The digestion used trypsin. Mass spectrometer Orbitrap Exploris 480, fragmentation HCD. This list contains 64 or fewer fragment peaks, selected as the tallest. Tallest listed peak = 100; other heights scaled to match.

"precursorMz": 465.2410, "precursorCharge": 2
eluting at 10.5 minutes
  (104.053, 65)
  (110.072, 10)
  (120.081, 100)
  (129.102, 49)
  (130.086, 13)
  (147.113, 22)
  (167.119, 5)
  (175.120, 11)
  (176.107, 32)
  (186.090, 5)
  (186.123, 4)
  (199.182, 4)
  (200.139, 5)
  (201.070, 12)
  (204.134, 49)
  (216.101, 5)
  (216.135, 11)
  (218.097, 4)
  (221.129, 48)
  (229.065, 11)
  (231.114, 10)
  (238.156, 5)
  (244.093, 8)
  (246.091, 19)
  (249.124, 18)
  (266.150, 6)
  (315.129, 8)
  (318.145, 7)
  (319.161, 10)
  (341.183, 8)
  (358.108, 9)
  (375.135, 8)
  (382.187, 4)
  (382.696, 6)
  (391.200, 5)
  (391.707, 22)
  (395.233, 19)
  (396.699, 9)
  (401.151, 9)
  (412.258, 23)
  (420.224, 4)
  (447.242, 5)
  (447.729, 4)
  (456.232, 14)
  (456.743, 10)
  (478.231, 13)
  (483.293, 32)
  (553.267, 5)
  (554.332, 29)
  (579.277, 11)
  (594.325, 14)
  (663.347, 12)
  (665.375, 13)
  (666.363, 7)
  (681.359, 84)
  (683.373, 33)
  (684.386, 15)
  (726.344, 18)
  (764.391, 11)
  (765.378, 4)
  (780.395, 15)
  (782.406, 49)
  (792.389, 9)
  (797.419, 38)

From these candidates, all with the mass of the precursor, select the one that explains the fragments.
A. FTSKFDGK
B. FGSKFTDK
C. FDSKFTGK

FTSKFDGK, option A.

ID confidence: confident, 99%
Peak annotations:
120.081 F immonium
129.102 y1-H2O
130.086 y1-NH3
147.113 y1
186.123 y2-H2O
204.134 y2
216.135 internal SK
221.129 a2
231.114 b2-H2O
249.124 b2
318.145 b3-H2O
319.161 y3
341.183 y6²⁺
382.696 y7-H2O²⁺
391.200 internal KFD
391.707 y7²⁺
456.232 parent-H2O²⁺
478.231 internal SKFD
594.325 y5
663.347 y6-H2O
681.359 y6
726.344 b6
764.391 y7-H2O
765.378 y7-NH3
782.406 y7